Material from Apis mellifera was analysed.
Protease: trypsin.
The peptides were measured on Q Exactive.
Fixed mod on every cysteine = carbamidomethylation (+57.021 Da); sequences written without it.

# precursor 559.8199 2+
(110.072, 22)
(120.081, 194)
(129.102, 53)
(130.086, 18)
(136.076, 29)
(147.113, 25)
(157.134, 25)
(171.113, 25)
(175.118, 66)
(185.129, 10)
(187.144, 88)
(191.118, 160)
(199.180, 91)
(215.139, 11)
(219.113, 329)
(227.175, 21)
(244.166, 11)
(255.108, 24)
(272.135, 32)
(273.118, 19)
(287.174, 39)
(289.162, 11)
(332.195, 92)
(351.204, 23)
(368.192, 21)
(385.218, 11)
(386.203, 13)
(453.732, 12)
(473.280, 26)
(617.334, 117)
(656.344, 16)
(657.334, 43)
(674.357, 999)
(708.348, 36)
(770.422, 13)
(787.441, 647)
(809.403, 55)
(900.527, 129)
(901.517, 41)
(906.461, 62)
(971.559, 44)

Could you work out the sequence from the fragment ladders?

With m/z 559.8199 and charge 2+, the precursor has a neutral mass of 1117.625 Da.

y ladder from the C-terminus, baseline water + proton = 19.018:
y1 175.118: +156.100 = R
y2 289.162: +114.044 = N
y4 473.280: +184.118 = a gap that may be A + L/I (this step gives no order)
y6 617.334: +144.054 = a gap that may be G + S (this step gives no order)
y7 674.357: +57.023 = G
y8 787.441: +113.084 = L/I
y9 900.527: +113.086 = L/I
y10 971.559: +71.032 = A
What remains between the final y ion and the whole peptide (MH+)? 147.07 = F

Take a proton (1.007) as the start and read the b series from the N-terminus:
b2 219.113: +218.106 = a gap that may be A + F (this step gives no order)
b3 332.195: +113.082 = L/I

Combined: FALLG(144.054 Da)(184.118 Da)NR. These steps give only the mass of each gap. L = Leu or Ile.

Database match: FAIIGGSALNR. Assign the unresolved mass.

144.054 Da is GS, whose residues add up to 144.053.
184.118 Da is AL, whose residues add up to 184.121.
Total: 1117.624 Da calculated, 1117.625 Da from the precursor.

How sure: 0.99
Fragment matches: 175.118 = y1; 289.162 = y2; 473.280 = y4; 617.334 = y6; 674.357 = y7; 787.441 = y8; 900.527 = y9; 971.559 = y10; 219.113 = b2; 332.195 = b3; 272.135 = y2-NH3; 385.218 = y3-NH3; 656.344 = y7-H2O; 657.334 = y7-NH3; 770.422 = y8-NH3; 191.118 = a2; 157.134 = internal-AI-CO; 171.113 = internal-IG; 185.129 = internal-AI; 199.180 = internal-II-CO; 227.175 = internal-II; 273.118 = internal-GGSA; 386.203 = internal-SALN; 120.081 = immonium F